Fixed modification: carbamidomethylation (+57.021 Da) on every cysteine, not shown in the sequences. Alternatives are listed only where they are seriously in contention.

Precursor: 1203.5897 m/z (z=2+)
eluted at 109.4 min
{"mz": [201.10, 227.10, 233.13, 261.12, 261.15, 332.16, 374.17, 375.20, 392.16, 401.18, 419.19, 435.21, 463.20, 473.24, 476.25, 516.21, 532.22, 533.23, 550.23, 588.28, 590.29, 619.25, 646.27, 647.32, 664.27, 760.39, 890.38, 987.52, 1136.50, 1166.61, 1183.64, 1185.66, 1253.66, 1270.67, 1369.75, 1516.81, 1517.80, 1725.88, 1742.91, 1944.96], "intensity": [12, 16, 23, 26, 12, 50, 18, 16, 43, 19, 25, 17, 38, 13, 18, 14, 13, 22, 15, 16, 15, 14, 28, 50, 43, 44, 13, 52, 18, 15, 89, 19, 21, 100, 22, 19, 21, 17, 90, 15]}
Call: MPYASNPEFVSPVGGILGNTNNK (0.99)
PTMs: none; Mass error: -1.5 ppm; Share of listed intensity explained: 87%; Bond coverage: 14 of 22; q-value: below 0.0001; Residues whose order the peaks leave open: M1-Y3, P7-E8, P12-V13, G14-I16, L17-G18, N22-K23
Annotation: y13 1270.67, y17 1742.91, y12 1183.64, y10 987.52, PYA internal 332.16, y7 760.39, b6 664.27, b3 392.16, b4 463.20, b6-H2O 646.27, PY internal 261.12, PYAS internal 419.19, PY-CO internal 233.13, y14 1369.75, PYASN internal 533.23, y13-NH3 1253.66, y15 M+1 1517.80, y15 1516.81, y4 476.25, PEF internal 374.17, b10 1136.50, a4 435.21, y17-NH3 1725.88, PE internal 227.10, y3 375.20, y5 590.29, b5 550.23, y12-NH3 1166.61, PEFV internal 473.24, b8 890.38, b5-H2O 532.22, a2 201.10, y2 261.15

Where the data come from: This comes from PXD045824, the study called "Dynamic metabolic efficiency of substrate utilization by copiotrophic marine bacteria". The study covers Alteromonas macleodii and Ruegeria pomeroyi DSS-3. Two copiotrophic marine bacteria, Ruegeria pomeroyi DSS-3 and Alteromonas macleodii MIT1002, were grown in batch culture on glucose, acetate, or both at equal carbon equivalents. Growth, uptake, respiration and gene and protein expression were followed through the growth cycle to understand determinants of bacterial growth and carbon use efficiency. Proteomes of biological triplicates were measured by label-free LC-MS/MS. Protein extracts, tryptic digest; trap and C18 Reprosil-Gold nanoLC column, 190 min formic acid/acetonitrile gradient; Orbitrap Fusion, orbitrap MS1 at 240000 resolution, data-dependent ion-trap MS/MS, label-free. The digestion used trypsin. The peptides were measured on Orbitrap Fusion.